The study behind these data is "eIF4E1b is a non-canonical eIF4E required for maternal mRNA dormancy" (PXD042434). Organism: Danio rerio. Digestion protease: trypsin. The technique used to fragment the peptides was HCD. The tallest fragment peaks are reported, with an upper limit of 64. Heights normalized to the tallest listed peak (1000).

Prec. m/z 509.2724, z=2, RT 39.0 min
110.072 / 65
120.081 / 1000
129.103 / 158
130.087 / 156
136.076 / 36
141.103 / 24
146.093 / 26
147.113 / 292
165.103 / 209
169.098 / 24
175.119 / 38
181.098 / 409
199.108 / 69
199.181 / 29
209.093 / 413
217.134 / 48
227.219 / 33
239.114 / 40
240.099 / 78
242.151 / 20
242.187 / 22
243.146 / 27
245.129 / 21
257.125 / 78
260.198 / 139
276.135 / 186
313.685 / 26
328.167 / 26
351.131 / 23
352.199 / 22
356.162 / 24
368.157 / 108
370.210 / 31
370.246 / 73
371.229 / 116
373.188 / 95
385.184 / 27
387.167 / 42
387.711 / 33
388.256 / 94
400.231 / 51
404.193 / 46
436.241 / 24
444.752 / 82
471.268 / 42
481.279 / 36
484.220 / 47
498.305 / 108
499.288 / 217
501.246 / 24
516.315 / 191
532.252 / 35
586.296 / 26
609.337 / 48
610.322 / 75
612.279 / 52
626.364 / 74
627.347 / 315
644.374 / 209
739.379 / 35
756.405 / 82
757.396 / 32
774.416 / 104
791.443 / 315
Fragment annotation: y1 +K 147.113, y2 +L 260.198, y3 +Q 388.256, y4 +Q 516.315, y5 +Q 644.374, y6 +F 791.443, y7(2+) +P 444.752, y1-H2O 129.103, y1-NH3 130.087, y2-H2O 242.187, y3-H2O 370.246, y3-NH3 371.229, y4-H2O 498.305, y4-NH3 499.288, y5-NH3 627.347, y6-NH3 774.416, y6-NH3(2+) 387.711, y7-NH3(2+) 436.241, b2-H2O 209.093, b3-H2O 356.162, b4-H2O 484.220, b5-H2O 612.279, a2 199.108, int. PF-CO 217.134, int. QL 242.151, int. PF 245.129, int. QQ 257.125, int. FQ 276.135, int. QQL 370.210, int. PFQ 373.188, int. QQQ 385.184, int. FQQ 404.193, int. PFQQ 501.246, int. FQQQ 532.252, F immonium 120.081
First choice: EPFQQQLK (almost certain)
Modified residues: none | Elemental formula: C46H72N12O14 | Matched intensity: 73% | Bond coverage: 7 of 7 | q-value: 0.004 | Protein's organism: Danio rerio | Neutral mass: 1016.530 Da | Stretches of unproven order: none